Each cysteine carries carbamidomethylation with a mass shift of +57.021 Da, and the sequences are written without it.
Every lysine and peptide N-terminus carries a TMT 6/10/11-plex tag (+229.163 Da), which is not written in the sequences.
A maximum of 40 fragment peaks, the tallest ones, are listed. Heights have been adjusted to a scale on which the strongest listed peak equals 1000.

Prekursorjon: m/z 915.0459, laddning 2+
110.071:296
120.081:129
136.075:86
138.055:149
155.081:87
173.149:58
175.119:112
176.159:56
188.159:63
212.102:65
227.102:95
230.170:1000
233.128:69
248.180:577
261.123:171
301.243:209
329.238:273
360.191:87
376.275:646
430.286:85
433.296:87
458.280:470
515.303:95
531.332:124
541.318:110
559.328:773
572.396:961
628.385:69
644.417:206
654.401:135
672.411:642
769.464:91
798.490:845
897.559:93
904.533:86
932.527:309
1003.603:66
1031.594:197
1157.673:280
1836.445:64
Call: VETLPYVPEPVK (very strong)
Modifications: only the fixed ones
Elemental formula: C81[13C]8H143N15[15N]2O23
Calculated monoisotopic mass: 1828.0752 Da
Share of listed intensity explained: 81%
Cleavages seen: 9 of 11
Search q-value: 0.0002
Protein: Protein ELYS (Ahctf1, Q8CJF7)
Residues: 1650-1661
Measured neutral mass: 1828.077 Da
Residues the ladder does not order: P8-E9, P10-V11
Matched peaks: y1 at 376.275; y3 at 572.396; y5 at 798.490; y6 at 897.559; y8 at 1157.673; b1 at 329.238; b2 at 458.280; b3 at 559.328; b4 at 672.411; b5 at 769.464; b6 at 932.527; b7 at 1031.594; b3-H2O at 541.318; b4-H2O at 654.401; a1 at 301.243; a2 at 430.286; a3 at 531.332; a4 at 644.417; a6 at 904.533; a7 at 1003.603; int. PE at 227.102; int. PY-CO at 233.128; int. PY at 261.123; int. PYV at 360.191; imm Y at 136.075; tag ion at 230.170

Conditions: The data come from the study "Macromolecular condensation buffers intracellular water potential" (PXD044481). The sample was taken from Mus musculus. The digesting enzyme was trypsin. Instrument = Q Exactive; fragmentation = HCD.